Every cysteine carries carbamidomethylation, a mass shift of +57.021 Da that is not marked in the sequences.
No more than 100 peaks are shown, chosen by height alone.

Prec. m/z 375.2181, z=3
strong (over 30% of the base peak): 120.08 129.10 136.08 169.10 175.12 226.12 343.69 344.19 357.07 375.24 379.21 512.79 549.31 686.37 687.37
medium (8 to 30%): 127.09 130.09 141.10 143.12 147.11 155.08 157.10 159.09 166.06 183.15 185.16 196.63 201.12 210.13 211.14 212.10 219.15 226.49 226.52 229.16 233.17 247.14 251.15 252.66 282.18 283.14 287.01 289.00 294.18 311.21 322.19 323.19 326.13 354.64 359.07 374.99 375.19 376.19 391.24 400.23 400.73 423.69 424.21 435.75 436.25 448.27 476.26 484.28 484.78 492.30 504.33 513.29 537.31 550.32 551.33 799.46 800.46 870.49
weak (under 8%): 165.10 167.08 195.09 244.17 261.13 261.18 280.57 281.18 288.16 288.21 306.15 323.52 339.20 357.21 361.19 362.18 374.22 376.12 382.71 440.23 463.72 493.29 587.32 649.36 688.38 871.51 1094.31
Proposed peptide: VGPALHGLFGR (high, 99%)
Error: +2.4 ppm | Explained intensity: 58% | Bonds covered: 9 of 10 | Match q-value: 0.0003 | Observed mass: 1122.632 Da
Peaks accounted for:
549.31  y5
686.37  y6
343.69  y6^2
120.08  F immonium
226.12  internal GPA
129.10  a2
175.12  y1
344.19  y6^2+i
169.10  internal PA
512.79  y10^2
379.21  y3
687.37  y6+i
550.32  y5+i
155.08  internal GP
157.10  b2
127.09  internal GP-28
870.49  y8
799.46  y7
513.29  y10^2+i
141.10  internal PA-28
323.19  y9^3
484.28  y9^2
435.75  y8^2
800.46  y7+i
492.30  y4
400.23  y7^2
484.78  y9^2+i
251.15  internal LH
436.25  y8^2+i
322.19  internal ALH
400.73  y7^2+i
476.26  internal PALHG
282.18  internal PAL
362.18  y3-17
195.09  internal HG
288.16  b6^2
339.20  internal GPAL
688.38  y6+2i
323.52  y9^3+i

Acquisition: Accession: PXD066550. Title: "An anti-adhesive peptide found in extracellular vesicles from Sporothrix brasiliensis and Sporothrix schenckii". Organism of origin: Sporothrix sp. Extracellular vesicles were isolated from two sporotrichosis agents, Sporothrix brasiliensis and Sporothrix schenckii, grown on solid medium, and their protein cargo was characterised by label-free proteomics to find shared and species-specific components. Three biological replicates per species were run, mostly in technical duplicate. The proteins were cleaved with trypsin. Precursors were fragmented using HCD; instrument: Orbitrap Exploris 480.